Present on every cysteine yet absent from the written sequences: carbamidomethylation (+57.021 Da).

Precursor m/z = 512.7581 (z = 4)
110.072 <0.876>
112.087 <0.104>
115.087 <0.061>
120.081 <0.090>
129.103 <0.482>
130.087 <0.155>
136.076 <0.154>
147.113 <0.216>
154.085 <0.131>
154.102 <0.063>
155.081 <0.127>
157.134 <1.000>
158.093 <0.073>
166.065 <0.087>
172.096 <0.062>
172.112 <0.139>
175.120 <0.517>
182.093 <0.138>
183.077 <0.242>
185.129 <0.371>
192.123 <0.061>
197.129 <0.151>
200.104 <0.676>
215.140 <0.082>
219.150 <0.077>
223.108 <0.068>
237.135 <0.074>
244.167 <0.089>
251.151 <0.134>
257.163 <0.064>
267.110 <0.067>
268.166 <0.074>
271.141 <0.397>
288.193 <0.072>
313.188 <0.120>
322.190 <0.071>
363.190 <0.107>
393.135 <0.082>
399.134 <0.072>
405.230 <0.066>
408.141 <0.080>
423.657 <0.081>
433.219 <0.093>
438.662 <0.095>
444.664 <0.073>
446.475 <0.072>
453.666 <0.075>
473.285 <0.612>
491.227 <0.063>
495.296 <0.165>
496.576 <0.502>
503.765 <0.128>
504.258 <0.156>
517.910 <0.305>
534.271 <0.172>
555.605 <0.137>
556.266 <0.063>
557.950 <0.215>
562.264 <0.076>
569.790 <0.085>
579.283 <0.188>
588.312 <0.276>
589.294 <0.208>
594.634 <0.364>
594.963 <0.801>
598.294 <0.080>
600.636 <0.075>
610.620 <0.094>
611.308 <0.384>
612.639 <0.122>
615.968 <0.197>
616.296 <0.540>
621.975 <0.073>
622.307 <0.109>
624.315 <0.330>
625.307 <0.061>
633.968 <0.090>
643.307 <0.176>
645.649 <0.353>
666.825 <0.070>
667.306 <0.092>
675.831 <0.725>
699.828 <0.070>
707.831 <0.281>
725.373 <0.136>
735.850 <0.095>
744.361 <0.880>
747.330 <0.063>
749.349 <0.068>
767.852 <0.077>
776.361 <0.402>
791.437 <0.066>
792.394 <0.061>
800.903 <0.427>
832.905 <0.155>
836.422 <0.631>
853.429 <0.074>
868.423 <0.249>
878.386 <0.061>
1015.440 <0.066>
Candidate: LAQALHEM[+15.9949]REQHDAQVR, 99%
Modifications: oxidation on M8
Formula: C84H138N30O28S
Theoretical neutral mass: 2047.0018 Da
Error: +0.8 ppm
Intensity explained: 53%
Protein match: Lamin-B1 (LMNB1, P20700)
Location: 242-258
Taxon: Homo sapiens
Neutral mass: 2047.003 Da
Residues the ladder does not order: R9-E10, A14-V16
What each peak is:
mz,ion
157.134,a2
744.361,y12-CH4SO++
110.072,immonium H
675.831,y11-CH4SO++
836.422,y14-CH4SO++
473.285,y4
175.120,y1
800.903,y13-CH4SO++
776.361,y12++
271.141,int. AQA
611.308,y10-CH4SO++
185.129,b2
645.649,y16+++
517.910,y12+++
707.831,y11++
588.312,y5
868.423,y14++
589.294,b10-H2O++
579.283,y14+++
643.307,y10++
832.905,y13++
555.605,y13+++
725.373,y6
313.188,b3
622.307,y15+++ iso1
363.190,y6++
112.087,immonium R-NH3
569.790,y9++
767.852,y12-NH3++
853.429,y7
621.975,y15+++
158.093,y1-NH3
322.190,int. ALH
257.163,y2-NH3
625.307,b16+++

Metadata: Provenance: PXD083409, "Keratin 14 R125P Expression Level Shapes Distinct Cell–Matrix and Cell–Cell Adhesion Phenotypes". The specimen is from Homo sapiens. Sample details: material: integrin adhesion complexes from keratinocytes; time: 72 h culture; extract: DTBP-crosslinked integrin adhesion complex isolation, in-gel trypsin digestion. The peptides come from proteins digested with trypsin. MS/MS acquired on Q Exactive HF.